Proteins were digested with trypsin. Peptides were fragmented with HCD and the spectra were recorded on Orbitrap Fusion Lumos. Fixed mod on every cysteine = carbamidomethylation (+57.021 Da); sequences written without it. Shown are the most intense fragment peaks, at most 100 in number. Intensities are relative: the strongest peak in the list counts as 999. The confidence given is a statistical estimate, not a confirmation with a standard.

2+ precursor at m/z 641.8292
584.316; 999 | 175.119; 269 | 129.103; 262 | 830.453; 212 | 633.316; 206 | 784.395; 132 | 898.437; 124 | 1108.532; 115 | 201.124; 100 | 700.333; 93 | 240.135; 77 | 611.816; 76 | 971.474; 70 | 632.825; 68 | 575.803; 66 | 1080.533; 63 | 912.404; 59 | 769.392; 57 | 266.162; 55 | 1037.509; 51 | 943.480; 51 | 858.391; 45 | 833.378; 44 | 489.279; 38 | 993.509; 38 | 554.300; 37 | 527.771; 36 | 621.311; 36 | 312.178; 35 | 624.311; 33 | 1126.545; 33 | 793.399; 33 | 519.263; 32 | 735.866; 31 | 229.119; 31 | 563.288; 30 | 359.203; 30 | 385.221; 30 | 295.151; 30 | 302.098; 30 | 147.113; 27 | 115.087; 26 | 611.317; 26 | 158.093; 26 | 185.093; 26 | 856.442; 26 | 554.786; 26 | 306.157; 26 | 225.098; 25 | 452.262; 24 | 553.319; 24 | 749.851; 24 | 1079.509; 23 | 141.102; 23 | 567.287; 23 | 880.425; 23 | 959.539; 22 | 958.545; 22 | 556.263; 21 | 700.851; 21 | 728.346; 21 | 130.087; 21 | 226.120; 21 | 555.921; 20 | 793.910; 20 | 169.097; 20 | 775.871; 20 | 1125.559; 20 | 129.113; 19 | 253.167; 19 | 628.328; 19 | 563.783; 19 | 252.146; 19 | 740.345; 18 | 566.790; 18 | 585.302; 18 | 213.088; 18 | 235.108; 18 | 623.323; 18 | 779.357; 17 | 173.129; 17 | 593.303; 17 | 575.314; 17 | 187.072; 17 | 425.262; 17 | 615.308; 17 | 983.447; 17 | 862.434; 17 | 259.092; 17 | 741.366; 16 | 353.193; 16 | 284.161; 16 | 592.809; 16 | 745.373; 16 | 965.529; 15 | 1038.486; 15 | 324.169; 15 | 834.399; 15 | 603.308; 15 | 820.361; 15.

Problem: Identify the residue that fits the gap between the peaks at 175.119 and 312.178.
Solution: A gap of 137.059 fits histidine (H), residue mass 137.059.

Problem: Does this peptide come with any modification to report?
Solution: Nope.

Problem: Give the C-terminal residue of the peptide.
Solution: R (arginine).

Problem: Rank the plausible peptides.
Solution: DLREESQLHR
ID confidence: very strong, 99%

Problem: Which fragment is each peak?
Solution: 129.113 is R immonium | 158.093 is y1-NH3 | 175.119 is y1 | 201.124 is a2 | 229.119 is b2 | 259.092 is internal EE | 295.151 is y2-NH3 | 312.178 is y2 | 385.221 is b3 | 425.262 is y3 | 519.263 is y8-NH3^2 | 527.771 is y8^2 | 553.319 is y4 | 575.314 is y9-H2O^2 | 575.803 is y9-NH3^2 | 584.316 is y9^2 | 623.323 is y5-NH3 | 632.825 is precursor-H2O^2 | 633.316 is precursor-NH3^2 | 769.392 is y6 | 858.391 is b7 | 880.425 is y7-H2O | 898.437 is y7 | 943.480 is a8 | 971.474 is b8 | 1037.509 is y8-NH3 | 1108.532 is b9

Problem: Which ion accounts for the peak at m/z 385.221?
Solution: That's b3 at m/z 385.221, in other words the first 3 residues (DLR), charge 1+.

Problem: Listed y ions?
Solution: y1, y2, y3, y4, y6, y7, y8 and y9.

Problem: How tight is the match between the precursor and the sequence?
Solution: The error is +1.0 ppm relative to the theoretical m/z of 641.8286.